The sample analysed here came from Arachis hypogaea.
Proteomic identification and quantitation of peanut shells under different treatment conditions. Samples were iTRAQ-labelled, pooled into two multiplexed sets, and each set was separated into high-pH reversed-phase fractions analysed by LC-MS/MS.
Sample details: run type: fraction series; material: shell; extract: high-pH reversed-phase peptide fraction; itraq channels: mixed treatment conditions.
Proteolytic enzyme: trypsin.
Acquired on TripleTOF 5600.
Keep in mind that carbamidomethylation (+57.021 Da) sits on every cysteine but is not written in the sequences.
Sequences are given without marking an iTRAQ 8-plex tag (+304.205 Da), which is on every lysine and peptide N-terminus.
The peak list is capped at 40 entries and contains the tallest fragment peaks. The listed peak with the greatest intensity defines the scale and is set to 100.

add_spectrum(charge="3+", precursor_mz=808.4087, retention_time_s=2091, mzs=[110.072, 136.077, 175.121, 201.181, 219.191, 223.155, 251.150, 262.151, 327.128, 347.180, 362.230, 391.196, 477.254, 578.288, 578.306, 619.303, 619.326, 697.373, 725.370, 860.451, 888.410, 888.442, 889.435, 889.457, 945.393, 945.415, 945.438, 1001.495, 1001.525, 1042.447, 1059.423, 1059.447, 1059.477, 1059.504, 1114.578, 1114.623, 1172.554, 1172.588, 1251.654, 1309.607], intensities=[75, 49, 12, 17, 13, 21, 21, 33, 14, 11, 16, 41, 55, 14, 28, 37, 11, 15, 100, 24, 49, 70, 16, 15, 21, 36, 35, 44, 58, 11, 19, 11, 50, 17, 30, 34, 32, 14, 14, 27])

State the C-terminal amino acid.
R, arginine.

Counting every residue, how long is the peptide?
Peptide length = 18 residues.

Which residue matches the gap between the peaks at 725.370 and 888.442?
The residue mass of tyrosine (Y) is 163.063, which matches the gap of 163.072.

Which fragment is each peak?
- y1 +R, 175.121
- y2 +S, 262.151
- y3 +E, 391.196
- y5 +LD, 619.303
- y8 +PND, 945.438
- y9 +N, 1059.477
- y10 +I, 1172.554
- y11 +H, 1309.607
- b1 +G, 362.230
- b2 +D, 477.254
- b3 +T, 578.306
- b4 +F, 725.370
- b5 +Y, 888.442
- b6 +I, 1001.525
- b7 +I, 1114.623
- b8 +H, 1251.654
- y9-NH3, 1042.447
- a5, 860.451
- int. IH-CO, 223.155
- int. IH, 251.150
- int. PND, 327.128
- immonium H, 110.072
- immonium Y, 136.077

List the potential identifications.
GDTFYIIHINPNDLDESR
Assignment confidence: 0.99